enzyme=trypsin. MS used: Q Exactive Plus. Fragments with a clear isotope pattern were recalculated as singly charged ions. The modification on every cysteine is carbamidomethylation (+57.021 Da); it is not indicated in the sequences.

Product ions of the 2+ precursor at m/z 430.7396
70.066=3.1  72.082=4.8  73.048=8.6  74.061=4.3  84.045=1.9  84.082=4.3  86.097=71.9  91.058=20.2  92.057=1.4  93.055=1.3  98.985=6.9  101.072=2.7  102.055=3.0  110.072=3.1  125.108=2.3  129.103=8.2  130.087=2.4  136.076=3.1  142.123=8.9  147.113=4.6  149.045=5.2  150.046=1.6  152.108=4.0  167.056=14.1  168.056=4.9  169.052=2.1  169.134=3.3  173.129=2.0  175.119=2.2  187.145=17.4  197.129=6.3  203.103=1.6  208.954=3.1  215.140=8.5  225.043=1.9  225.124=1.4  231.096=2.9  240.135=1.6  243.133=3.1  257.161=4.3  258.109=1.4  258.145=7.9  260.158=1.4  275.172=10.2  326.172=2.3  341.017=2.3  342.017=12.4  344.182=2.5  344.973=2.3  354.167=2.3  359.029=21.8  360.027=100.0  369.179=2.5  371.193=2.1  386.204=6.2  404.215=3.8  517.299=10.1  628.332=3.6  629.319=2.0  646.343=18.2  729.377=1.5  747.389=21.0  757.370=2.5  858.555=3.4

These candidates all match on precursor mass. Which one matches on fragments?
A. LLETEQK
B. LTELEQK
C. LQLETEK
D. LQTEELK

(B)

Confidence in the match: 99%
Peaks accounted for: 74.06 Imm-T, 84.05 Imm-E-H2O, 84.08 Imm-K-NH3, 86.10 Imm-L/I, 101.07 Imm-Q, 102.06 Imm-E, 129.10 y1-H2O, 130.09 y1-NH3, 147.11 y1, 187.15 a2, 197.13 b2-H2O, 215.14 b2, 257.16 y2-H2O, 258.15 y2-NH3, 275.17 y2, 326.17 b3-H2O, 344.18 b3, 371.19 int. LEQ, 386.20 y3-H2O, 404.22 y3, 517.30 y4, 628.33 y5-H2O, 629.32 y5-NH3, 646.34 y5, 729.38 y6-H2O, 747.39 y6